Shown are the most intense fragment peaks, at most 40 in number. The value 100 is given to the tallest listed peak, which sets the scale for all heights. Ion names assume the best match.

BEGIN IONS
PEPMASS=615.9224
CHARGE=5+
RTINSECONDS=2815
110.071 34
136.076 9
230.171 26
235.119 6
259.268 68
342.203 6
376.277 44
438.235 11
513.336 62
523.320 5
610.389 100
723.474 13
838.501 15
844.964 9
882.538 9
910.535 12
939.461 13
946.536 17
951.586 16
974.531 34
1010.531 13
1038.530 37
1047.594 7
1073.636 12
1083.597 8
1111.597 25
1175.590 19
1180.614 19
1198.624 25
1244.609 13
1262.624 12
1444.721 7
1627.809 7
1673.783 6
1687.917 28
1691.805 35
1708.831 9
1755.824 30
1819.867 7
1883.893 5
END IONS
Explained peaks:
  376.28 y1 +K[TMT6plex]
  513.34 y2 +H
  610.39 y3 +P
  723.47 y4 +L
  838.50 y5 +D
  951.59 y6 +L
  939.46 b6
  1038.53 b7 +V
  1175.59 b8 +H
  1262.62 b9 +S
  1010.53 y15-H2O^2+
  974.53 b7-CH4SO
  1111.60 b8-CH4SO
  1198.62 b9-CH4SO
  1244.61 b9-H2O
  1691.81 b13-CH4SO
  1819.87 b14-CH4SO
  235.12 int(PH)
  342.20 int(ILD)
  110.07 immonium H
  136.08 immonium Y
  230.17 whole tag
Top hit: [TMT6plex]-RGM[Oxidation]M[Oxidation]TTVHSYTNDQQILDLPHK[TMT6plex] (very strong)
Mods: a TMT 6/10/11-plex tag on the N-terminus, oxidation on M3, oxidation on M4 and a TMT 6/10/11-plex tag on K22
Chemical formula: C126[13C]8H217N35[15N]2O41S2
Explained intensity: 68%
Bond coverage: 10 of 21
Precursor neutral mass: 3074.576 Da
Order taken from the database: R1-T6, Y10-I16

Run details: The analysed material came from Bacillus subtilis PY79. The sample: strain: PY79; material: mature spores; extract: high pH reversed-phase peptide fraction; fraction: 4. Digestion: trypsin. Instrument | Orbitrap Fusion.